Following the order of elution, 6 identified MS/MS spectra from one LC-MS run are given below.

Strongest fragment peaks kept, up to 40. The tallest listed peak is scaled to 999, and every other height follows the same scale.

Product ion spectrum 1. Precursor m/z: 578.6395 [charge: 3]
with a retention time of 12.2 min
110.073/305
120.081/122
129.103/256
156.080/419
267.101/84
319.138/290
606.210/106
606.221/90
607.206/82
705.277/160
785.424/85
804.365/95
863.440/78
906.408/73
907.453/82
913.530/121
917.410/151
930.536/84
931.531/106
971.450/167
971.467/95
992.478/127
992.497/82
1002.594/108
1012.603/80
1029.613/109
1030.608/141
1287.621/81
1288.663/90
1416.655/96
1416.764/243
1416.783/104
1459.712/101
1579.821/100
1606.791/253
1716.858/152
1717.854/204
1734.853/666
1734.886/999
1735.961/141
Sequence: KFLRHFTVVGDDYH [0.90]
Theoretical neutral mass: 1732.8685 Da; Backbone bonds with an ion: 4 of 13; Protein's organism: Homo sapiens; Neutral mass: 1732.897 Da
Peak identities: 319.138 is y(2), 606.210 is y(5), 705.277 is y(6), 804.365 is y(7), 930.536 is b(7), 1029.613 is b(8), 110.073 is imm. H, 120.081 is imm. F, 1030.608 is b(8) 13C

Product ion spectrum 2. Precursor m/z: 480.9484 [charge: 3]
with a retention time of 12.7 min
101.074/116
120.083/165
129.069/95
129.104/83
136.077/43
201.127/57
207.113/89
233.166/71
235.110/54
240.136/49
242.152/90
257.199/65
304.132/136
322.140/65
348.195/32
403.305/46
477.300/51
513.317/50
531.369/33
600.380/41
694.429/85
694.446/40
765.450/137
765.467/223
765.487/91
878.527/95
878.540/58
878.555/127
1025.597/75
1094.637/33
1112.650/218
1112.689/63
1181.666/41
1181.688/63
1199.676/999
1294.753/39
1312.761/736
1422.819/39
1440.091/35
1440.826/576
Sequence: GAISSFIAYQKKK [0.99]
Theoretical neutral mass: 1439.8136 Da; Backbone bonds with an ion: 9 of 12; Protein's organism: Homo sapiens; Neutral mass: 1439.823 Da
Peak identities: 403.305 is y(3), 531.369 is y(4), 694.429 is y(5), 765.467 is y(6), 878.540 is y(7), 1025.597 is y(8), 513.317 is y(8)++, 1112.650 is y(9), 1199.676 is y(10), 1312.761 is y(11), 129.069 is b(2), 242.152 is b(3), 129.104 is y(1)-H2O, 257.199 is y(2)-H2O, 1094.637 is y(9)-H2O, 1181.666 is y(10)-H2O, 1294.753 is y(11)-H2O, 1440.826 is parent, 207.113 is internal SF-CO, 235.110 is internal SF, 304.132 is internal SSF-H2O, 322.140 is internal SSF, 348.195 is internal SFI, 120.083 is imm. F, 136.077 is imm. Y

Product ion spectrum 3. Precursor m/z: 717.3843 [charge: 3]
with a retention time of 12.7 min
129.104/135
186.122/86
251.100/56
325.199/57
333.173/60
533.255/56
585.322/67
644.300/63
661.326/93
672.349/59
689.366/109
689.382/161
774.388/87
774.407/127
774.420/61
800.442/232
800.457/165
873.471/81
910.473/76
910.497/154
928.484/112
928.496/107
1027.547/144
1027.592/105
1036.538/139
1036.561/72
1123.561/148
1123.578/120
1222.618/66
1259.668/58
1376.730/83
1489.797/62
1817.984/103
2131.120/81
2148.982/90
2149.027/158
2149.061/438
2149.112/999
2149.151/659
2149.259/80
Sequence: APRPYSKQVSYVIQAEGKE [0.99]
Theoretical neutral mass: 2149.1168 Da; Backbone bonds with an ion: 12 of 18; Protein's organism: Homo sapiens; Neutral mass: 2149.131 Da
Peak identities: 333.173 is y(3), 533.255 is y(5), 661.326 is y(6), 774.407 is y(7), 873.471 is y(8), 1036.538 is y(9), 1123.561 is y(10), 1222.618 is y(11), 325.199 is b(3), 585.322 is b(5), 672.349 is b(6), 800.442 is b(7), 928.496 is b(8), 1376.730 is b(12), 1489.797 is b(13), 1817.984 is b(16), 644.300 is y(6)-NH3, 910.497 is b(8)-H2O, 1259.668 is b(11)-H2O

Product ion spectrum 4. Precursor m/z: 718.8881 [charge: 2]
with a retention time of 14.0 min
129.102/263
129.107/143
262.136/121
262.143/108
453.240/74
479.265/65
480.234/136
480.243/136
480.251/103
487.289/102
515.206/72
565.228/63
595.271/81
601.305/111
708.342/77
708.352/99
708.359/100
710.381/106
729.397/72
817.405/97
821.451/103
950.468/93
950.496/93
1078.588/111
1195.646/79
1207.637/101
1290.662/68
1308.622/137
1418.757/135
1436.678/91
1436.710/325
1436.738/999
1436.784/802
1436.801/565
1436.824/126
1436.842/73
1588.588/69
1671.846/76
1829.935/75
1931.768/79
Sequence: KTEKEILDAFDK [0.99]
Theoretical neutral mass: 1435.7559 Da; Backbone bonds with an ion: 9 of 11; Protein's organism: Homo sapiens; Neutral mass: 1435.762 Da
Peak identities: 262.143 is y(2), 480.243 is y(4), 595.271 is y(5), 708.359 is y(6), 821.451 is y(7), 950.496 is y(8), 1078.588 is y(9), 1207.637 is y(10), 487.289 is b(4), 479.265 is b(8)++, 1290.662 is b(11), 129.102 is y(1)-H2O, 710.381 is parent-NH3++

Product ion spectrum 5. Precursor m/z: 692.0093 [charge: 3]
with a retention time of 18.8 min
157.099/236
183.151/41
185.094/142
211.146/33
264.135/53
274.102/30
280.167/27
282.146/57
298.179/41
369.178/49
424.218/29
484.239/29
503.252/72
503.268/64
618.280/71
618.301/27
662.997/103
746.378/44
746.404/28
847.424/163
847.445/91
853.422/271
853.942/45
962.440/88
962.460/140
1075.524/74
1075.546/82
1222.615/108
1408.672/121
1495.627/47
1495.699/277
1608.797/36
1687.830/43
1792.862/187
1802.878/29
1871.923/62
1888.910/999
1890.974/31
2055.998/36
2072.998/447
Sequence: SPPSPLSGEFLDTKDRQAE [0.99]
Theoretical neutral mass: 2073.0015 Da; Backbone bonds with an ion: 14 of 18; Neutral mass: 2073.006 Da
Peak identities: 503.252 is y(4), 618.280 is y(5), 746.378 is y(6), 847.424 is y(7), 424.218 is y(7)++, 962.460 is y(8), 1075.546 is y(9), 1222.615 is y(10), 1408.672 is y(12), 1495.699 is y(13), 1608.797 is y(14), 853.422 is y(15)++, 1792.862 is y(16), 662.997 is y(18)+++, 185.094 is b(2), 282.146 is b(3), 369.178 is b(4), 1687.830 is y(15)-H2O, 1871.923 is y(17)-H2O, 264.135 is b(3)-H2O, 157.099 is a(2), 183.151 is internal PL-CO, 211.146 is internal PL, 274.102 is internal SGE, 280.167 is internal SPL-H2O, 298.179 is internal SPL, 484.239 is internal PLSGE

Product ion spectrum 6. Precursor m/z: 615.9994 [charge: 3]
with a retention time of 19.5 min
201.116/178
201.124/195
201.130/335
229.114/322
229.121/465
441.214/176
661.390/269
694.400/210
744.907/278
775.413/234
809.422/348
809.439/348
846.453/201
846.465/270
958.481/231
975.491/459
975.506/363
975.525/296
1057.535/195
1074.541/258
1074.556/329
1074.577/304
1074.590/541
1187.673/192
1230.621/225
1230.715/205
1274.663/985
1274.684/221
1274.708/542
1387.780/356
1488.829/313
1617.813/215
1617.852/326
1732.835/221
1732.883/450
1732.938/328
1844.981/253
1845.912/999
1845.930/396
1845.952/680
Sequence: LDETISIVEANPRKFN [0.99]
Theoretical neutral mass: 1844.9632 Da; Backbone bonds with an ion: 11 of 15; Protein's organism: Homo sapiens; Neutral mass: 1844.976 Da
Peak identities: 661.390 is y(5), 775.413 is y(6), 846.453 is y(7), 975.506 is y(8), 1074.577 is y(9), 1187.673 is y(10), 1274.684 is y(11), 1387.780 is y(12), 694.400 is y(12)++, 1488.829 is y(13), 744.907 is y(13)++, 1617.852 is y(14), 809.439 is y(14)++, 1732.883 is y(15), 229.121 is b(2), 958.481 is y(8)-NH3, 1057.535 is y(9)-NH3, 201.124 is a(2)

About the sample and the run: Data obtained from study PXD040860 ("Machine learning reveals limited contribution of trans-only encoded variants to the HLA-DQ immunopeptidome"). Sample origin: Homo sapiens. Sample details: run type: fraction series; strain: IHW09084; material: HLA-homozygous B lymphoblastoid cells; medium: RPMI with 15% fetal bovine serum and sodium pyruvate; extract: HLA-DQ-bound peptides (SPVL3 antibody affinity eluate); fraction: RP-HPLC fraction 20. Keep in mind that nobody digested this sample with a protease before measuring it. Acquired on TripleTOF 5600.